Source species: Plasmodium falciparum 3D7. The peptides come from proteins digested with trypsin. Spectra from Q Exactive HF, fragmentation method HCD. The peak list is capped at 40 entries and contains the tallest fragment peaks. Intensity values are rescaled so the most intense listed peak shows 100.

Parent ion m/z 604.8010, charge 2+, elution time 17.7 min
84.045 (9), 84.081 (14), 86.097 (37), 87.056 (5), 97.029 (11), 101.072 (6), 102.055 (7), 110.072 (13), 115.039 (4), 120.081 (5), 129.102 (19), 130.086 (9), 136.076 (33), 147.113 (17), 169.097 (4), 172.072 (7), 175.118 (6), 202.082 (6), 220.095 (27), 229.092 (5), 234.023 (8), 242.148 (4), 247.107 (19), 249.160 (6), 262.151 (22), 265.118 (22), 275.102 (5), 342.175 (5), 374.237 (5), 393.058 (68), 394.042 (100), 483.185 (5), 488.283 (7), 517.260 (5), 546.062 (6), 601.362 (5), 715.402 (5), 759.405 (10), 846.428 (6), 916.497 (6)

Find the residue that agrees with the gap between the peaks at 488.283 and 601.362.
The spacing comes out at 113.079. That corresponds to leucine or isoleucine (L/I), residue mass 113.084.

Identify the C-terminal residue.
Lysine, K.

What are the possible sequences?
EYSNNLNNIK [secure]

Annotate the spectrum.
147.11 -> y1 +K | 374.24 -> y3 +NI | 488.28 -> y4 +N | 601.36 -> y5 +L | 715.40 -> y6 +N | 916.50 -> y8 +SN | 129.10 -> y1-H2O | 130.09 -> y1-NH3 | 275.10 -> b2-H2O | 102.06 -> a1 | 265.12 -> a2 | 342.18 -> NNL internal | 84.05 -> immonium E-H2O | 84.08 -> immonium K-NH3 | 86.10 -> immonium L/I | 87.06 -> immonium N | 136.08 -> immonium Y